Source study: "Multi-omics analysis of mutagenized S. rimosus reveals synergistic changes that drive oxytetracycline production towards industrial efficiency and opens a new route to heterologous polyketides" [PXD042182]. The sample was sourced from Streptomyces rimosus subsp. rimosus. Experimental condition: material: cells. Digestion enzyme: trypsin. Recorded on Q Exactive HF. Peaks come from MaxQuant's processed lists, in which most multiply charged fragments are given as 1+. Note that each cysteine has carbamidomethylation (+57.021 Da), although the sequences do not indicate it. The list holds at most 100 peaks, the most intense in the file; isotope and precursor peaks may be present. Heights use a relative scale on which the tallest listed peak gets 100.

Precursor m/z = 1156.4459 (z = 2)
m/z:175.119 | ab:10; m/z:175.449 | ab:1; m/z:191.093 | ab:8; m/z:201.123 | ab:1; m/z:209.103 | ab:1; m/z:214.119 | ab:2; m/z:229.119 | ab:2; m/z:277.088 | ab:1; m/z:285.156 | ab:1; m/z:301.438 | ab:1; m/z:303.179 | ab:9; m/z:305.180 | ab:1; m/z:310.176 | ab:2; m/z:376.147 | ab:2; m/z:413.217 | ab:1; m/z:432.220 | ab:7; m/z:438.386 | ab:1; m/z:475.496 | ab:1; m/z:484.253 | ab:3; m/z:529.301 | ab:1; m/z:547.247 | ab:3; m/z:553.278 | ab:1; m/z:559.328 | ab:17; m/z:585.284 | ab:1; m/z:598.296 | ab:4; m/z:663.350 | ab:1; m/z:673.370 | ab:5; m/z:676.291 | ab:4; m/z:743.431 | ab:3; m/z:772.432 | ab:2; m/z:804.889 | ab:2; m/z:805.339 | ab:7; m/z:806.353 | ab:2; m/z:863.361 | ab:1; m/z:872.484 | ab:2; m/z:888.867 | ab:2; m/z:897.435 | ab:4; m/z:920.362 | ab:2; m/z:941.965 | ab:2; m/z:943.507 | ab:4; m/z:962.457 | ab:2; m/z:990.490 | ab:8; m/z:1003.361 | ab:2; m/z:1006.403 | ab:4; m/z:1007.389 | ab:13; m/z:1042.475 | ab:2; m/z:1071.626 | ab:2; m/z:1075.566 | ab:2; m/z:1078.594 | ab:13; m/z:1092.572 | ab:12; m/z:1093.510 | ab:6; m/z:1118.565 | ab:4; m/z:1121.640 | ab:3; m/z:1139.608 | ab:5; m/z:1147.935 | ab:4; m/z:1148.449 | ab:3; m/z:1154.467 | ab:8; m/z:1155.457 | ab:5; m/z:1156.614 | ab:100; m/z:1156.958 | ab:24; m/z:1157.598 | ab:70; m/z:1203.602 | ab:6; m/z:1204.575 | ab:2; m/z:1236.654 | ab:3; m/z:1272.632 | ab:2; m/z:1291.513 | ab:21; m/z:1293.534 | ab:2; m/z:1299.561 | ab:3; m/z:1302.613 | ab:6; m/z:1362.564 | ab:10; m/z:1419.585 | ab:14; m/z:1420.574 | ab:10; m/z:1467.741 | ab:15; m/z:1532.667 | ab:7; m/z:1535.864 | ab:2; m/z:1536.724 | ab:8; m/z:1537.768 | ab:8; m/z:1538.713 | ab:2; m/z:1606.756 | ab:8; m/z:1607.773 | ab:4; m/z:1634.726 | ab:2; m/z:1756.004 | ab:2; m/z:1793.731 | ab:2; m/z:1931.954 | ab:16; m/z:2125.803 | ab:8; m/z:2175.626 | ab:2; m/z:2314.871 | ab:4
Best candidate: ADDGCCTLGAHFSDEEDEQR
Assignment confidence: 99%
PTMs: only the fixed ones | Elemental formula: C90H134N28O40S2 | Monoisotopic mass: 2310.8754 Da | Bonds covered: 15 of 19 | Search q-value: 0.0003 | Source protein: DUF3109 family protein (SRIMR7_17015, A0ABY3Z0M7) | Organism: Streptomyces rimosus
Fragment matches: 1291.51 y10 | 1419.59 y12 | 1007.39 y8 | 175.12 y1 | 1362.56 y11 | 303.18 y2 | 1154.47 y9 | 2125.80 y18 | 805.34 y6 | 432.22 y3 | 1532.67 y13 | 1147.94 precursor-NH3^2 | 676.29 y5 | 547.25 y4 | 888.87 y15-NH3^2 | 1793.73 y15 | 920.36 y7 | 1003.36 b10-H2O